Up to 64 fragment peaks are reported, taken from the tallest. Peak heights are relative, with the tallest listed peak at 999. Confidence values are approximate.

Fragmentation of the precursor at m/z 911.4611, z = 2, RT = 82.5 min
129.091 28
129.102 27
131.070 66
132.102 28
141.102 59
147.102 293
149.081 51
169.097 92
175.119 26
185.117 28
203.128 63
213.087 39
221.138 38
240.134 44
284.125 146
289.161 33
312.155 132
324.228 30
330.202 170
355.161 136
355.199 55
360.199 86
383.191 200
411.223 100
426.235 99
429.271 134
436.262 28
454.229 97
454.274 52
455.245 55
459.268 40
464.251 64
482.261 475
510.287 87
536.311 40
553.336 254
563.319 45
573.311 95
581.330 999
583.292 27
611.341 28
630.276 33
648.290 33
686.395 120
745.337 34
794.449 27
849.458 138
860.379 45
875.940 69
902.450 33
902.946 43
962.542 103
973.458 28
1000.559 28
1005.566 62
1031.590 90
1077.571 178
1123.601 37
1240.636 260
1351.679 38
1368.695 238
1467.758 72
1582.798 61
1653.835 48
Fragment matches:
1240.636	y10
1368.695	y11
383.191	int(PADV)
1077.571	y9
284.125	int(PAD)
849.458	y7
355.161	b4
686.395	y6
962.542	y8
426.235	a5
454.229	b5
573.311	y5
169.097	b2
360.199	y3
1467.758	y12
875.940	y15(2+)
1582.798	y13
141.102	a2
1653.835	y14
860.379	b8
240.134	b3
902.946	prec-17(2+)
459.268	y4
1351.679	y11-17
289.161	y2
902.450	prec-18(2+)
973.458	b9
175.119	y1
Likeliest peptide: APADVQYDLYLNVANR [0.99]
Elemental formula: C81H124N22O26; Precursor error: +1.1 ppm; Explained intensity: 41%; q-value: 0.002; Protein match: Interleukin-3 receptor subunit alpha (IL3RA, P26951); Position in protein: 130-145; Precursor neutral mass: 1820.908 Da; Order not shown by the fragments: none

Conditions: Origin (species): Homo sapiens. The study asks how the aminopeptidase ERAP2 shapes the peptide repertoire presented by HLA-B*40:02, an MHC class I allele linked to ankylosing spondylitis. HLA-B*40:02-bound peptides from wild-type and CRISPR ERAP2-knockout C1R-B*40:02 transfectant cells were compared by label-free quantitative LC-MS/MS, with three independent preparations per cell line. These are peptides measured without any protease digest. Tandem mass spectra were obtained on Q Exactive by means of HCD fragmentation.